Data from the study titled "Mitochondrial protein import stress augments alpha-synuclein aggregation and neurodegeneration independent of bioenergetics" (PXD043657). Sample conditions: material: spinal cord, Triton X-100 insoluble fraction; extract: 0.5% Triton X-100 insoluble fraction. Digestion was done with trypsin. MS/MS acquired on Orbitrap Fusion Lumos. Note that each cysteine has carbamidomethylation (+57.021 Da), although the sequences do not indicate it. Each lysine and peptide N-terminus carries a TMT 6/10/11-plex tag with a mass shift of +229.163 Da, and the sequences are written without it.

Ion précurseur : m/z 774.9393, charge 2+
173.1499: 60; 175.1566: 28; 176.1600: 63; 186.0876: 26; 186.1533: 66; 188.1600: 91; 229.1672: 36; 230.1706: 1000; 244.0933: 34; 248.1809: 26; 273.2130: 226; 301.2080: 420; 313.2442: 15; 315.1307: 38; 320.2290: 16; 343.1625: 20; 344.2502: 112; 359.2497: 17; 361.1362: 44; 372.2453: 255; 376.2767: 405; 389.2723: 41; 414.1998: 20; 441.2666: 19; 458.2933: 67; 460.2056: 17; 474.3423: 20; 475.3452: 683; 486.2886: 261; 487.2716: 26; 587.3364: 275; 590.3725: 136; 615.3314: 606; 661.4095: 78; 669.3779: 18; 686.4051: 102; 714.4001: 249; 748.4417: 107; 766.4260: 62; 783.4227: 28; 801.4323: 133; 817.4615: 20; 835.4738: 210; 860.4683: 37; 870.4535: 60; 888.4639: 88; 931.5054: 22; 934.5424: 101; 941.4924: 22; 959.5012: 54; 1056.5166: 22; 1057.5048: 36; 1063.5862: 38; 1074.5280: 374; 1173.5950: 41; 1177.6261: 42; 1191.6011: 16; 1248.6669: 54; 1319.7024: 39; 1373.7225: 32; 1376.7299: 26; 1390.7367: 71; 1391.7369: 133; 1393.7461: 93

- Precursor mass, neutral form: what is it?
  Taking the proton mass 1.00728 off the m/z and then multiplying by 2 gives 1547.864 Da.

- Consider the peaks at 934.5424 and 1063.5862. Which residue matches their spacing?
  Between the peaks lies a gap of 129.0438, matching glutamate (E), for which the residue mass is 129.0426.

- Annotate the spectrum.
  y(1) at 376.2767, y(2) at 475.3452, y(3) at 590.3725, y(4) at 661.4095, y(5) at 748.4417, y(6) at 835.4738, y(7) at 934.5424, y(8) at 1063.5862, y(9) at 1177.6261, y(10) at 1248.6669, b(1) at 301.2080, b(2) at 372.2453, b(3) at 486.2886, b(4) at 615.3314, b(5) at 714.4001, b(6) at 801.4323, b(7) at 888.4639, b(8) at 959.5012, b(9) at 1074.5280, b(10) at 1173.5950, y(1)-17 at 359.2497, y(6)-18 at 817.4615, b(6)-18 at 783.4227, b(7)-18 at 870.4535, b(8)-18 at 941.4924, b(9)-18 at 1056.5166, b(9)-17 at 1057.5048, a(1) at 273.2130, a(2) at 344.2502, a(3) at 458.2933, a(4) at 587.3364, a(5) at 686.4051, a(7) at 860.4683, a(8) at 931.5054, parent-17^2+ at 766.4260, AN internal at 186.0876, NE internal at 244.0933, ANE internal at 315.1307, NEV internal at 343.1625, SSAD internal at 361.1362, ANEV internal at 414.1998, whole tag at 230.1706

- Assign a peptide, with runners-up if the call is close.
  * AANEVSSADVK (near certain)

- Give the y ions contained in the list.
  y1, y2, y3, y4, y5, y6, y7, y8, y9 and y10.